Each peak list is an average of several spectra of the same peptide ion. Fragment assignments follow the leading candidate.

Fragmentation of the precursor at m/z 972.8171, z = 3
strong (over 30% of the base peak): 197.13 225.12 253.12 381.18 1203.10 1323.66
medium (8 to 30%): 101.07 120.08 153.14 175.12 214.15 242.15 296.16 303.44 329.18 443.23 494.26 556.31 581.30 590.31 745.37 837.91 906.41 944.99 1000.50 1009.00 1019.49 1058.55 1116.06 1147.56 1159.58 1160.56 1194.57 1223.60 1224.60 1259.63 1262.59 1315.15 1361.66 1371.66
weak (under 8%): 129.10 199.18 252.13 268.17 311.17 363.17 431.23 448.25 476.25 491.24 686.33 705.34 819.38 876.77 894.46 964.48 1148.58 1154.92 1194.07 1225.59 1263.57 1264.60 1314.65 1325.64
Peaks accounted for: 175.12 y1 +R, 491.24 y4 +NAM, 590.31 y5 +V, 705.34 y6 +D, 819.38 y7 +N, 906.41 y8 +S, 1019.49 y9 +L, 1147.56 y10 +Q, 1262.59 y11 +D, 1361.66 y12 +V, 745.37 y13²⁺ +K, 837.91 y15²⁺ +NA, 894.46 y16²⁺ +L, 944.99 y17²⁺ +T, 1009.00 y18²⁺ +Q, 1058.55 y19²⁺ +V, 1116.06 y20²⁺ +D, 1159.58 y21²⁺ +S, 1203.10 y22²⁺ +S, 1259.63 y23²⁺ +L, 1323.66 y24²⁺ +Q, 686.33 b6, 1371.66 b25²⁺, 1000.50 y18-NH3²⁺, 1194.07 y22-H2O²⁺, 1194.57 y22-NH3²⁺, 1314.65 y24-H2O²⁺, 1315.15 y24-NH3²⁺, 253.12 b2-H2O, 381.18 b3-H2O, 494.26 b4-H2O, 581.30 b5-H2O, 1224.60 b11-H2O, 1225.59 b11-NH3, 214.15 int(QL-CO), 242.15 int(QL), 311.17 int(QLS-H2O), 329.18 int(QLS), 443.23 int(QLSN), 101.07 imm. Q, 1148.58 y10 isotope, 1263.57 y11 isotope
First choice: (ac)-IDQLSSDVQTLNAKVDQLSNDVNAMR
ID confidence: secure
Chemical formula: C120H202N36O46S
Calculated mass: 2915.4295 Da
Organism: Escherichia coli

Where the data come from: Organism(s): Escherichia coli. Fragmentation used: HCD.